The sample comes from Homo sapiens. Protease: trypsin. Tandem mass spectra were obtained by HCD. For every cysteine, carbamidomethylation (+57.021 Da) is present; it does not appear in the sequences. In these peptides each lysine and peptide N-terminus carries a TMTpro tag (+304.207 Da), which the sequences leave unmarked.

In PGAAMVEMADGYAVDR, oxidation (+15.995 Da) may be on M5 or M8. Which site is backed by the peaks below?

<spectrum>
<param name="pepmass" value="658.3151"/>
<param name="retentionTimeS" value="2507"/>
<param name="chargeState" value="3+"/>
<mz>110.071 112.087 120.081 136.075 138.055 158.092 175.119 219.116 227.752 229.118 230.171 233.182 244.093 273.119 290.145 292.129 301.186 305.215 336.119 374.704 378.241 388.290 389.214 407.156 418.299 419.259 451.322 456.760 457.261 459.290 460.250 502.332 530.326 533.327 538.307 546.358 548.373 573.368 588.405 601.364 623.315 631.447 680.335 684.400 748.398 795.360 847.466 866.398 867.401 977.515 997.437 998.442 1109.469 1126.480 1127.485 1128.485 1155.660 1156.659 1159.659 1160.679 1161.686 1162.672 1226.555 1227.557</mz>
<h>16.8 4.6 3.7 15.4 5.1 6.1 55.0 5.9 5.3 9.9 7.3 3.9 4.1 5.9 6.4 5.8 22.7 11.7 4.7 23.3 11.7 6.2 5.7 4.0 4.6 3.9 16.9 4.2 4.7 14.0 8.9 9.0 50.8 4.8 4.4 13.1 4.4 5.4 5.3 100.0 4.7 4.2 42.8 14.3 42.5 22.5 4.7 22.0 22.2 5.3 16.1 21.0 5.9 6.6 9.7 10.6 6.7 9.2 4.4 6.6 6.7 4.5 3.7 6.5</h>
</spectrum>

The site is M5, and the peptide is written PGAAM(+15.99)VEMADGYAVDR. Checked against b5 at 748.398, y9 at 997.437 and y10 at 1126.480: M5 fits, no fit for M8.

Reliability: 90%
Explained peaks:
ion	m/z
y1	175.12
y2	290.15
y3	389.21
y4	460.25
y5	623.32
y6	680.34
y7	795.36
y8	866.40
y9	997.44
y10	1126.48
b2	459.29
b3	530.33
b4	601.36
b5	748.40
b6	847.47
y1-NH3	158.09
y2-NH3	273.12
b5-CH4SO	684.40
a3	502.33
a4	573.37
int. VE	229.12
int. ADG	244.09
int. GYA	292.13
int. DGY	336.12
int. ADGY	407.16
imm R-NH3	112.09
imm Y	136.08
cleaved tag	305.22
y8 isotope	867.40